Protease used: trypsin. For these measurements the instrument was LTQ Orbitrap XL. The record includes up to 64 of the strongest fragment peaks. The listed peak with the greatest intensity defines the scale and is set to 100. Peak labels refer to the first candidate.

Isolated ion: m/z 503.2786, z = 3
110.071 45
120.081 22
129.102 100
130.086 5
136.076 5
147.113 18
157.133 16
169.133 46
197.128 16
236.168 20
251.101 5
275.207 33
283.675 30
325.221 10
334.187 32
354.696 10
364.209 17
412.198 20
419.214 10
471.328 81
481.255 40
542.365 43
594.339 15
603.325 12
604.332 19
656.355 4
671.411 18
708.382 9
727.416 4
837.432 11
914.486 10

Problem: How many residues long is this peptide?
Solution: Residues: 13.

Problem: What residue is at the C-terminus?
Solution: The residue is lysine (K).

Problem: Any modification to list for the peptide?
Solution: Nope.

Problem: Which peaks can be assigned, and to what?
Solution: 129.102: y1-H2O | 471.328: y4 | 169.133: a2 | 110.071: immonium H | 542.365: y5 | 481.255: b4 | 275.207: y2 | 334.187: b3 | 120.081: immonium F | 236.168: y4²⁺ | 147.113: y1 | 671.411: y6 | 197.128: b2 | 594.339: b5 | 837.432: b7 | 325.221: int. PVK | 354.696: b6²⁺ | 419.214: b7²⁺ | 914.486: y8 | 708.382: b6 | 130.086: y1-NH3 | 656.355: y11²⁺

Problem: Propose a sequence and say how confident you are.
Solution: PVHFINEEAPVKK (99%)

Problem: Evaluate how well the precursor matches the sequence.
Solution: -3.6 ppm, based on a calculated m/z of 503.2804.

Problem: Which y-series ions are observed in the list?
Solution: y1, y2, y4, y5, y6, y8 and y11.

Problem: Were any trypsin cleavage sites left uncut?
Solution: The number of missed sites is 1: after K12.

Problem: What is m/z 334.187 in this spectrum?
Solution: Peak m/z 334.187 -> b3: the first 3 residues (PVH), charge 1+.